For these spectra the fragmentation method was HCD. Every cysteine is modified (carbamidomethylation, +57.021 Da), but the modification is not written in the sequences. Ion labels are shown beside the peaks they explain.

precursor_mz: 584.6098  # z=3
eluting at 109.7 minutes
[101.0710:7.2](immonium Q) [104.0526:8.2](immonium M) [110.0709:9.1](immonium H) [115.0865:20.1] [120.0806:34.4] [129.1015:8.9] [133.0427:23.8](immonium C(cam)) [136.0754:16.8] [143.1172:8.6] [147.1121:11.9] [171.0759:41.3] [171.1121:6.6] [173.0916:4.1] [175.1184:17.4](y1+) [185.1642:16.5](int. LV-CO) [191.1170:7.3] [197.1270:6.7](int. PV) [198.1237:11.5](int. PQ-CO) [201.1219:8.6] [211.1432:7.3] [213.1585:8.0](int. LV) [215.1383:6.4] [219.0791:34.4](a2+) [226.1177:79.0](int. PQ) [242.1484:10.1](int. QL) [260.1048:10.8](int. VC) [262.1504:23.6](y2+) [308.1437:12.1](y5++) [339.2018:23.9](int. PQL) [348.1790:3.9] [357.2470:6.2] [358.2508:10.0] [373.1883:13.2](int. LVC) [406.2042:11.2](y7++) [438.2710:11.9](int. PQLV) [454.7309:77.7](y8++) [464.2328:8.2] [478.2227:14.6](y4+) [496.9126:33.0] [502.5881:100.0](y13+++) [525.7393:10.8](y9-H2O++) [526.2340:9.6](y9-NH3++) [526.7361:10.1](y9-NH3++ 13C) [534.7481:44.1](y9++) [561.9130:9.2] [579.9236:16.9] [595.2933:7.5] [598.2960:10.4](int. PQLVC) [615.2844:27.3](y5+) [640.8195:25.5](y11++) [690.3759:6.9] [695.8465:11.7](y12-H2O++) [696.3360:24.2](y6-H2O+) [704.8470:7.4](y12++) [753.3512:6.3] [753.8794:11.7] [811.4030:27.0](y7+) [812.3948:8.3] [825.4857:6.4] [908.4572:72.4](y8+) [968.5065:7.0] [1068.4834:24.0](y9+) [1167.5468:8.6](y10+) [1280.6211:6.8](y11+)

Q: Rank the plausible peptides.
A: DMPQLVCPPVHSESR (99%)